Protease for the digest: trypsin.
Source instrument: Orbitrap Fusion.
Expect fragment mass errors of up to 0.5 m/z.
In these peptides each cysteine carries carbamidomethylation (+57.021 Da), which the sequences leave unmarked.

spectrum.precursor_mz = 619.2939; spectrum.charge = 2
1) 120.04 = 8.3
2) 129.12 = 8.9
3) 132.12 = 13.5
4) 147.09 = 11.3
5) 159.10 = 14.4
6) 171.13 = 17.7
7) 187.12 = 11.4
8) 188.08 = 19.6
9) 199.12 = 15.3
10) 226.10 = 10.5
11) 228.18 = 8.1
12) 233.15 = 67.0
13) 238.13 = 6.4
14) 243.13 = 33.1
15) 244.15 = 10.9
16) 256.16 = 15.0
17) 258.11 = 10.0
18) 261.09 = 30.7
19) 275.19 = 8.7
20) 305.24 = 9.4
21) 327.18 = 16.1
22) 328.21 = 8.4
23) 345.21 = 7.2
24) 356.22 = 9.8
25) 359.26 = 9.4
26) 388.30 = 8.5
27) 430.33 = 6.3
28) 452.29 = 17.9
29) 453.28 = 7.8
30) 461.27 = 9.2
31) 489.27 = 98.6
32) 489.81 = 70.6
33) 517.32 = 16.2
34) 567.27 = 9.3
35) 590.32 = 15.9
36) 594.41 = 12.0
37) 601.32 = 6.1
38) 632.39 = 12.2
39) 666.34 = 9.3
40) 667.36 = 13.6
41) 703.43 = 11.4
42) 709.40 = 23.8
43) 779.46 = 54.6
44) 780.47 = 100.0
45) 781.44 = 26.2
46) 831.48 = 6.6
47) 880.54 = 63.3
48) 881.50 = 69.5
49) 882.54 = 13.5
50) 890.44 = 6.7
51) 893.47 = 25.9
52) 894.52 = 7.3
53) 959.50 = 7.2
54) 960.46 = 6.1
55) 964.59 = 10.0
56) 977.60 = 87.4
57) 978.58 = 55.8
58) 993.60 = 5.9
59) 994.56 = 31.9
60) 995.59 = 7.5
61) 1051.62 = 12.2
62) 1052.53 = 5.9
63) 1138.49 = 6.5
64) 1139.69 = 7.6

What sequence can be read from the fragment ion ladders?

The precursor at m/z 619.2939 with charge 2+ has a neutral mass of 1236.573 Da.

y fragments, read from the C-terminus, starting with one water and one proton (19.018):
y1 147.09: +128.07 = K/Q
y2 275.19: +128.10 = K/Q
y3 388.30: +113.11 = L/I
y4 517.32: +129.02 = E
y5 632.39: +115.07 = D
y6 779.46: +147.07 = F
y7 880.54: +101.08 = T
y8 977.60: +97.06 = P
What is left from the last y ion to MH+: 259.98 = a gap (could be E + M, or F + L/I, or L/I + M(+15.99), or P + Y, in either order)

Result: [259.98 Da]PTFDEL(K/Q)(K/Q), incomplete where a mass is shown. Leu and Ile weigh the same, so both are written L.

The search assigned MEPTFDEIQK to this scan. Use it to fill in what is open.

ME accounts for the 259.98 gap (calc. 260.083).
Whole peptide: calculated 1236.570 Da, measured 1236.573.

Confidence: near certain, 99%
Peaks accounted for: 489.27 y8²⁺; 977.60 y8; 233.15 a2; 880.54 y7; 978.58 y8 iso1; 779.46 y6; 243.13 b2-H2O; 261.09 b2; 517.32 y4; 632.39 y5; 703.43 b6-H2O; 147.09 y1; 258.11 y2-NH3; 129.12 y1-H2O; 275.19 y2; 388.30 y3; 120.04 immonium F; 959.50 y8-H2O